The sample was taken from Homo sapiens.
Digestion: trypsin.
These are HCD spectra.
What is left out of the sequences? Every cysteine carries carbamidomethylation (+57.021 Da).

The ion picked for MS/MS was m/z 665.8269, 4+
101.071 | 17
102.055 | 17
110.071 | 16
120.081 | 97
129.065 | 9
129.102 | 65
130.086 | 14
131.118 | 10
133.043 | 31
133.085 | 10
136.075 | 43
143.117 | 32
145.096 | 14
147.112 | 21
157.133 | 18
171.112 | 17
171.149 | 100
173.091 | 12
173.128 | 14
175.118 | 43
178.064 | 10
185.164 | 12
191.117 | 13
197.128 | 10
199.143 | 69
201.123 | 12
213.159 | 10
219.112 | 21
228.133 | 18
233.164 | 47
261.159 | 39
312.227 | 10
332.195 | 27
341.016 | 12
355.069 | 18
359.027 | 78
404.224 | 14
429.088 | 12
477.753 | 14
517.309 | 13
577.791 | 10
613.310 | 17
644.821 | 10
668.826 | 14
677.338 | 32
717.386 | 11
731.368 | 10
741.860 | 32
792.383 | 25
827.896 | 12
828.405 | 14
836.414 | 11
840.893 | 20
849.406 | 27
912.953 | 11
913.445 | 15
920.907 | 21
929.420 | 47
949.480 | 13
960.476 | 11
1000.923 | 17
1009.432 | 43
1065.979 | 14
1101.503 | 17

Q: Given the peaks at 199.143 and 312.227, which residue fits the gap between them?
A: Between the peaks lies a gap of 113.084, matching leucine or isoleucine (L/I), for which the residue mass is 113.084.

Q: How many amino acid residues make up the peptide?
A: Length: 22 residues.

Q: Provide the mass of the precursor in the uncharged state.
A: From (m/z − 1.00728) × 4 we get 2659.278 Da.

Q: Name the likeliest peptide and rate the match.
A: VVLFALCCNTEQAAEHFRNPQR
Conf.: 0.99

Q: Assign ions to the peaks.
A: {"y1": 175.118, "y7^2+": 477.753, "y9^2+": 577.791, "y10^2+": 613.310, "y11^2+": 677.338, "y12^2+": 741.860, "y13^2+": 792.383, "y14^2+": 849.406, "y15^2+": 929.420, "y16^2+": 1009.432, "y17^2+": 1065.979, "y18^2+": 1101.503, "b2": 199.143, "b3": 312.227, "y11-17^2+": 668.826, "y14-17^2+": 840.893, "y15-17^2+": 920.907, "y16-17^2+": 1000.923, "a2": 171.149, "internal VL-28": 185.164, "internal FA-28": 191.117, "internal VL": 213.159, "internal FA": 219.112, "internal LF-28": 233.164, "internal LF": 261.159, "internal LFA": 332.195, "Q immonium": 101.071, "E immonium": 102.055, "H immonium": 110.071, "F immonium": 120.081, "C(cam) immonium": 133.043}

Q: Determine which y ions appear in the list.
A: y1, y7, y9, y10, y11, y12, y13, y14, y15, y16, y17 and y18.

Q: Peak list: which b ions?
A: b2 and b3.

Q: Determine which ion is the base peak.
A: The peak at m/z 171.149 is a2: the first 2 residues (VV), charge 1+, minus CO.